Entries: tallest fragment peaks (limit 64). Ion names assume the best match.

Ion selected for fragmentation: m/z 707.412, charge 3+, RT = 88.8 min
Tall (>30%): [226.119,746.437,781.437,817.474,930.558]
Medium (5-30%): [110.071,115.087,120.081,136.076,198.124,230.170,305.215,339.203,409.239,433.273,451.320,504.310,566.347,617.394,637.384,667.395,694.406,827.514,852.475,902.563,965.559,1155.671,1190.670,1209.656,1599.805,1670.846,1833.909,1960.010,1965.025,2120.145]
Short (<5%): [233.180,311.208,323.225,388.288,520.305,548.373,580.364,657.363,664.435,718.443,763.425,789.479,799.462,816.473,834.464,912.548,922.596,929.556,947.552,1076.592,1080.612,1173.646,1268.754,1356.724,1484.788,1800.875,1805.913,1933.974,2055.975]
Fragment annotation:
ion	m/z
int. PQ-CO	198.12
int. PQ	226.12
cleaved tag	305.22
int. LPQ	339.20
b1	433.27
y1	451.32
b2	504.31
y2	566.35
b3	617.39
y3	637.38
y4	694.41
a4	718.44
b4	746.44
y5-H2O	763.43
y5	781.44
a5	789.48
b5-H2O	799.46
b5	817.47
y6-H2O	834.46
y6	852.48
a6	902.56
b6-H2O	912.55
b6	930.56
y7-H2O	947.55
y7	965.56
y8-NH3	1076.59
b8	1155.67
y9-NH3	1173.65
y9	1190.67
b9	1268.75
Proposed peptide: [TMTpro]-QALEALPQLASGADK[TMTpro] (high)
Elemental formula: C81[13C]14H160N20[15N]4O29; Theoretical neutral mass: 2119.2134 Da; Explained intensity: 75%; Cleavages seen: 13 of 14; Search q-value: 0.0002; Species: Rattus norvegicus; Neutral mass: 2119.214 Da; Residues whose order the peaks leave open: P7-Q8

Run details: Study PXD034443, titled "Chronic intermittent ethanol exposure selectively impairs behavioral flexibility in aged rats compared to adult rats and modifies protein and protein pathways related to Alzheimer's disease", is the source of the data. The sample was obtained from Rattus norvegicus. Sample conditions: material: hippocampus; time: young adult (8 weeks old at start); tmt mix: ethanol gavage and water gavage rats; fraction: 5. The enzyme used for digestion was trypsin. For these measurements the instrument was Q Exactive HF.